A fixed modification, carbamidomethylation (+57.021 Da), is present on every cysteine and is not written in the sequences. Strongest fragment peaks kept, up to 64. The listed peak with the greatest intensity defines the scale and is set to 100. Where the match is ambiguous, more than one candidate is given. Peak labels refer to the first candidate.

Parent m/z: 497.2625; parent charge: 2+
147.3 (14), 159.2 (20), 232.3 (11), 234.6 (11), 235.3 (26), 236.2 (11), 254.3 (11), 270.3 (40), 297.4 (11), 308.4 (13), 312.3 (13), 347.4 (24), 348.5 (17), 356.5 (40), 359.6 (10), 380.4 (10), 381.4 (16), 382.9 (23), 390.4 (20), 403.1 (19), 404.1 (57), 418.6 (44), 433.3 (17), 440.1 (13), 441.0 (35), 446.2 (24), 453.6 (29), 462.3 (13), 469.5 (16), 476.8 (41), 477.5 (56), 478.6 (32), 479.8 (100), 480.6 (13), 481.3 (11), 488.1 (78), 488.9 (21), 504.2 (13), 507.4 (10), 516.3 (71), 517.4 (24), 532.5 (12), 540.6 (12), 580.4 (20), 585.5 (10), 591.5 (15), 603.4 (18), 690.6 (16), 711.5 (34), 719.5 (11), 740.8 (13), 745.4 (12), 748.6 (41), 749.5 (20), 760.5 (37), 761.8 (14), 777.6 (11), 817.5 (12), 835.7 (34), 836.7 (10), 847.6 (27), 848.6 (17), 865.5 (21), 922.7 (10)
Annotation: 147.3 = y1+, 381.4 = y3+, 748.6 = y7+, 835.7 = y8+, 418.6 = y8++, 922.7 = y9+, 159.2 = b2+, 516.3 = b6+, 760.5 = b8+, 847.6 = b9+, 488.1 = prec-H2O++, 517.4 = b6+ isotope, 749.5 = y7+ isotope, 836.7 = y8+ isotope, 848.6 = b9+ isotope
Candidate: ASSGGRPFSK
Certainty: confident, 98%
Precursor mass error: +6.5 ppm; Intensity explained: 31%; Backbone bonds with an ion: 7 of 9; Neutral mass: 992.510 Da

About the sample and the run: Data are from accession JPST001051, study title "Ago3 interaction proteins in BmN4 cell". Biological source: Bombyx mori. Conditions of this sample: strain: BmN4; material: cell lysate; extract: anti-Ago3 immunoprecipitate. Digestion was done with trypsin. Note that the data were acquired on LTQ Orbitrap Velos with CID fragmentation. Fragment tolerance: 0.5 m/z.